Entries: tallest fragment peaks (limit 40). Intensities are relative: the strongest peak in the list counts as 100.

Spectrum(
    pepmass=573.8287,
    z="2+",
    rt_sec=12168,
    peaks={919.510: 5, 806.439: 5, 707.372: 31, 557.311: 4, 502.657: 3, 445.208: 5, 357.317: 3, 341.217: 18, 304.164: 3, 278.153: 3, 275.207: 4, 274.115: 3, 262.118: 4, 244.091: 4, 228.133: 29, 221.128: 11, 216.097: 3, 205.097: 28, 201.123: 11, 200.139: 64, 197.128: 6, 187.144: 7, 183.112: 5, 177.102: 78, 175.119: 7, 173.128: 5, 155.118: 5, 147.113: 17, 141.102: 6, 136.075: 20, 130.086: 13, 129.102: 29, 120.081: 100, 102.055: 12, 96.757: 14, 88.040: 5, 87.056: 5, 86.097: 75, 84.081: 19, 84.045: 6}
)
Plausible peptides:
1. NILVPAFSASK, 90%
Mods: none | Formula: C53H87N13O15 | Monoisotopic mass: 1145.6445 Da | Intensity explained: 61% | Backbone bonds with an ion: 4 of 10 | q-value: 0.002 | Measured neutral mass: 1145.643 Da
Labelled peaks: K-NH3 immonium = 84.081, L/I immonium = 86.097, a(1) = 87.056, F immonium = 120.081, y(1)-H2O = 129.102, y(1)-NH3 = 130.086, y(1) = 147.113, internal-VP = 197.128, a(2) = 200.139, b(2) = 228.133, b(3) = 341.217, y(7) = 707.372, y(8) = 806.439

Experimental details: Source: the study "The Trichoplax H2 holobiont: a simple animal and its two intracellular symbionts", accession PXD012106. The material is from Trichoplax sp. H2. Sample details: material: whole animals. Digest: trypsin. Instrument: Q Exactive; fragmentation: HCD.